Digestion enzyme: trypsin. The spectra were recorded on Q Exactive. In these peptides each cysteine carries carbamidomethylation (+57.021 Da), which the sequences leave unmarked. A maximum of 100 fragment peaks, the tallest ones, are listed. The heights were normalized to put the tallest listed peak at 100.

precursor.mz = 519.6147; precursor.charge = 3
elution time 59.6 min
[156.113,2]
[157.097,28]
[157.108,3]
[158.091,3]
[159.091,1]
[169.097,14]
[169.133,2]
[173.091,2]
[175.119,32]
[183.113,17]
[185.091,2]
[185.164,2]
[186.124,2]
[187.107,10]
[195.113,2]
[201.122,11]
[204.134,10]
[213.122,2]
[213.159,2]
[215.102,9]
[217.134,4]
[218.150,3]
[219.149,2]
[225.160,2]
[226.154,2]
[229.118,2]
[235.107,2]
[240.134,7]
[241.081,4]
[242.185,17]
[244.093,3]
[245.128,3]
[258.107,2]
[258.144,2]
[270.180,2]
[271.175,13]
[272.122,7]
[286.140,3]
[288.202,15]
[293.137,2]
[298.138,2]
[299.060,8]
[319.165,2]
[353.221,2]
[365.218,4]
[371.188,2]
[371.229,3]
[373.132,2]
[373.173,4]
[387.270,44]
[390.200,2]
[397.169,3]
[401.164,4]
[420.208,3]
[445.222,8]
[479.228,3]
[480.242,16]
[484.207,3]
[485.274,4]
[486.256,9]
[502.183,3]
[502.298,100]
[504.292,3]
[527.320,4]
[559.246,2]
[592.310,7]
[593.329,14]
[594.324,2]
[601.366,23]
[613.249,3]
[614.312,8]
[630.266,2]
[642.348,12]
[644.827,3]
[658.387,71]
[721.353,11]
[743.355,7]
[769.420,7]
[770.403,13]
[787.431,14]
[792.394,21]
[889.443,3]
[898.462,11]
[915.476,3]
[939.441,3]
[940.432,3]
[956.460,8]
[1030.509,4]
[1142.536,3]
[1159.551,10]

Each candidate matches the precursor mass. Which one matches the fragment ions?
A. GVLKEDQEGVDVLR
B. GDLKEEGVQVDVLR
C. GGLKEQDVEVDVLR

A. Count the b and y ions that match: 16 for A, 8 for B and 7 for C.

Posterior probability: 0.99
Peak identities: b2 = 157.097, y1-H2O = 157.108, y1-NH3 = 158.091, y1 = 175.119, VL-CO internal = 185.164, VD-CO internal = 187.107, VL internal = 213.159, VD internal = 215.102, KE-H2O internal = 240.134, a3 = 242.185, DQ internal = 244.093, QE internal = 258.107, KE internal = 258.144, b3 = 270.180, y2-NH3 = 271.175, GVD internal = 272.122, EGV internal = 286.140, y2 = 288.202, LKE-H2O internal = 353.221, LKE internal = 371.229, EDQ internal = 373.132, KED internal = 373.173, y3 = 387.270, EGVD internal = 401.164, y4-NH3 = 485.274, LKED internal = 486.256, y4 = 502.298, b5 = 527.320, y5 = 601.366, b6 = 642.348, y6 = 658.387, y7-H2O = 769.420, b7 = 770.403, y7 = 787.431, y8-NH3 = 898.462, y8 = 915.476, b9-NH3 = 939.441, b9 = 956.460, y9 = 1030.509, y10-NH3 = 1142.536, y10 = 1159.551